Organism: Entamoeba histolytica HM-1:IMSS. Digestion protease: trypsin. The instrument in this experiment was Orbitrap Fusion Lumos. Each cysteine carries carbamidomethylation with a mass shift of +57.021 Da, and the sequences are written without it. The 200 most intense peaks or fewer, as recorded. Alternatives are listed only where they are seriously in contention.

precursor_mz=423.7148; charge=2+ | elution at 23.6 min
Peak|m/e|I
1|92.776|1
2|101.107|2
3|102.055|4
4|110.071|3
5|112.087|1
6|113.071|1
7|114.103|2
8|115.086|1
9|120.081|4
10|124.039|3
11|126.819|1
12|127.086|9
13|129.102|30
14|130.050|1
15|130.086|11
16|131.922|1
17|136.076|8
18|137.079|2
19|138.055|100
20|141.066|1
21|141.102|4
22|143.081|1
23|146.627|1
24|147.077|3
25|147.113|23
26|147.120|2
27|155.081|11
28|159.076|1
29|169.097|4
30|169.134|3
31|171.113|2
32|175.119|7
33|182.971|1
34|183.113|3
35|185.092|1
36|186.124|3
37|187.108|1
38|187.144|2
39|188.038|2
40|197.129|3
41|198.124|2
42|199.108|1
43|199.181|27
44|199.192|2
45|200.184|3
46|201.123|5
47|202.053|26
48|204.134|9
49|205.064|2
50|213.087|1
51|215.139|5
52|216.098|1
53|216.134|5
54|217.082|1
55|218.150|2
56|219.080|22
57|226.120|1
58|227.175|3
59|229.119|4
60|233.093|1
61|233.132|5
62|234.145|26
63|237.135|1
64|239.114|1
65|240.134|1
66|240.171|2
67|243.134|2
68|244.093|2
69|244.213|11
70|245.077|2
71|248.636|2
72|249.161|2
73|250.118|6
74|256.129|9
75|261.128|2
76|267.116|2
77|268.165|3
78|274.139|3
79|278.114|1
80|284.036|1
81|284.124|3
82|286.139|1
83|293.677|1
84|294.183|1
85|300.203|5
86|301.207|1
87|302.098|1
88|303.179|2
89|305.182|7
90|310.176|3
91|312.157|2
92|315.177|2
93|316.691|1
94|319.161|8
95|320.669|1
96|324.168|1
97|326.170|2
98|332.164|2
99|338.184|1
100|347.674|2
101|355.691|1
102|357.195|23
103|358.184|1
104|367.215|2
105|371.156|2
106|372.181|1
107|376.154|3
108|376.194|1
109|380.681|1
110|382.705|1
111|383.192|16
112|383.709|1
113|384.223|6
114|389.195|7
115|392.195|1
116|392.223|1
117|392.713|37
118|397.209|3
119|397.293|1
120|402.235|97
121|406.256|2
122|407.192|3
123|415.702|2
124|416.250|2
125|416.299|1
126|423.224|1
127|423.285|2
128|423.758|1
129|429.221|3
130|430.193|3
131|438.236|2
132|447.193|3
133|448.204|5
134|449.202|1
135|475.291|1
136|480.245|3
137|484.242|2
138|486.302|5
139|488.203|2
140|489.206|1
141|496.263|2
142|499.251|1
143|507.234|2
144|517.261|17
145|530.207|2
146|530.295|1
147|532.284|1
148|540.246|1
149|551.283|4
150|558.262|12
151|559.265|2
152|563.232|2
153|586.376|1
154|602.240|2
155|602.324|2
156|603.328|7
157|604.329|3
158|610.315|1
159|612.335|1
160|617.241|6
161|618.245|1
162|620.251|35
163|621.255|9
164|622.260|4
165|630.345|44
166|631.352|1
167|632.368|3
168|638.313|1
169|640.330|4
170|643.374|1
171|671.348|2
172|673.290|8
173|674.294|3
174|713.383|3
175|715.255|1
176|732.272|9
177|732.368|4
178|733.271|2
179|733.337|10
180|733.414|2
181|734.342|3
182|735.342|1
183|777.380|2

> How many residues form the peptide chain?
The peptide is 8 residues long.

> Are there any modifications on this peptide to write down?
Yes, modified as follows: deamidation on N6.

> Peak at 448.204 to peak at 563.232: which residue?
A residue mass of 115.027, that of aspartate (D), matches the observed gap of 115.028.

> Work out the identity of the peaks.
[(147.11, "y1 +K"), (204.13, "y2 +G"), (319.16, "y3 +N[+0.9840]"), (448.20, "y4 +E"), (563.23, "y5 +D"), (620.25, "y6 +G"), (733.34, "y7 +I"), (227.18, "b2 +II"), (129.10, "y1-H2O"), (130.09, "y1-NH3"), (186.12, "y2-H2O"), (187.11, "y2-NH3"), (430.19, "y4-H2O"), (602.24, "y6-H2O"), (199.18, "a2"), (101.11, "immonium K"), (102.06, "immonium E"), (200.18, "a2 13C"), (621.26, "y6 13C"), (622.26, "y6 13C2"), (734.34, "y7 13C"), (735.34, "y7 13C2")]

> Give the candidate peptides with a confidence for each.
#1 IIGDEN[+0.9840]GK: 99%

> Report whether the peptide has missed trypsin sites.
The peptide contains none.